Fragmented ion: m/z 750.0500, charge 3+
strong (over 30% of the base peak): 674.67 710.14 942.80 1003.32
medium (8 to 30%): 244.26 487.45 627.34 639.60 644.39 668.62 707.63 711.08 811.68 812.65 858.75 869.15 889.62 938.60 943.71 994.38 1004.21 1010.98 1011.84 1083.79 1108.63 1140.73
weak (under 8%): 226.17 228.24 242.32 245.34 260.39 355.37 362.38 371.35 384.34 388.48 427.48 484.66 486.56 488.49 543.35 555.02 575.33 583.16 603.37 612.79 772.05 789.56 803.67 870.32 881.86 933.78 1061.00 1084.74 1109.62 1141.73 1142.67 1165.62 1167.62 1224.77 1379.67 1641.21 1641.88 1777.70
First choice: KVHFDTQDHGPQTITGLEPK (high, 99%)
Modifications: none
Calculated monoisotopic mass: 2247.1284 Da
Explained intensity: 61%
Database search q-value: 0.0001
Species: Mus musculus
Neutral mass: 2247.128 Da
Stretches of unproven order: T6-D8, P11-Q12, T13-I14, G16-L17, P19-K20
What each peak is:
mz,ion
244.26,y2
543.35,y5
644.39,y6
858.75,y8
1083.79,y10
1140.73,y11
639.60,y12^2
811.68,y15^2
869.15,y16^2
942.80,y17^2
1010.98,y18^2
674.67,y18^3
707.63,y19^3
228.24,b2
627.34,b5
1108.63,b9
555.02,b9^2
1165.62,b10
938.60,b17^2
1003.32,b18^2
226.17,y2-H2O
355.37,y3-H2O
994.38,b18-H2O^2 or b18-NH3^2
1084.74,y10 M+1
1109.62,b9 M+1
1141.73,y11 M+1

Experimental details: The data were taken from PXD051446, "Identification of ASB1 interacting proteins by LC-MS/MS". The sample derives from Mus musculus. Experimental condition: material: testis; treatment: anti-ASB1 immunoprecipitation; extract: immunoprecipitate, in-gel tryptic digest. The protein sample was treated with trypsin for digestion. Spectra were acquired on LTQ Orbitrap Velos. Fragment masses are of low resolution, good to about 0.5 m/z.